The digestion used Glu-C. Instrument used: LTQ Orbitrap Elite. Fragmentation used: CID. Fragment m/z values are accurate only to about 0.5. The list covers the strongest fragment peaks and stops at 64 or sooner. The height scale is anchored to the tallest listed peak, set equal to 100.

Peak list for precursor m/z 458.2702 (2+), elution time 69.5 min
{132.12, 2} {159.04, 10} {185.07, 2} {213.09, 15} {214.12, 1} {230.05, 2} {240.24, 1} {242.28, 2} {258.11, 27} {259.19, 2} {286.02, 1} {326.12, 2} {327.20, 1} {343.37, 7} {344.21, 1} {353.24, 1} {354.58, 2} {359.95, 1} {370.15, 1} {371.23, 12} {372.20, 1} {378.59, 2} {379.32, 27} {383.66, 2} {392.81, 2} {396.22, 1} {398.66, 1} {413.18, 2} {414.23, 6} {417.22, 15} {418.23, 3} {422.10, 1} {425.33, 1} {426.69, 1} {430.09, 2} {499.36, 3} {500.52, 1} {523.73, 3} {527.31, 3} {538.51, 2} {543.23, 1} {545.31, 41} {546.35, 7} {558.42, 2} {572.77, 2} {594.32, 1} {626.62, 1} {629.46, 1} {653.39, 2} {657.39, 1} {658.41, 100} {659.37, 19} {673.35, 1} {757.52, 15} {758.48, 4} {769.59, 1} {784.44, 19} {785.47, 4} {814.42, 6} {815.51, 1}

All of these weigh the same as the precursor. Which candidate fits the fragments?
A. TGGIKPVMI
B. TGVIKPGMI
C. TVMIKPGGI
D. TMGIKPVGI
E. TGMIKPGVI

Candidate B: TGVIKPGMI. A count of matched b and y ions gives 9 for A, 15 for B, 5 for C, 5 for D and 9 for E.

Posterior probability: 99%
Peak labels: 417.22: y4 | 545.31: y5 | 658.41: y6 | 757.52: y7 | 379.32: y7++ | 814.42: y8 | 159.04: b2 | 258.11: b3 | 371.23: b4 | 499.36: b5 | 784.44: b8 | 392.81: b8++ | 527.31: y5-H2O | 372.20: b4 isotope | 418.23: y4 isotope | 500.52: b5 isotope | 546.35: y5 isotope | 659.37: y6 isotope | 758.48: y7 isotope | 785.47: b8 isotope | 815.51: y8 isotope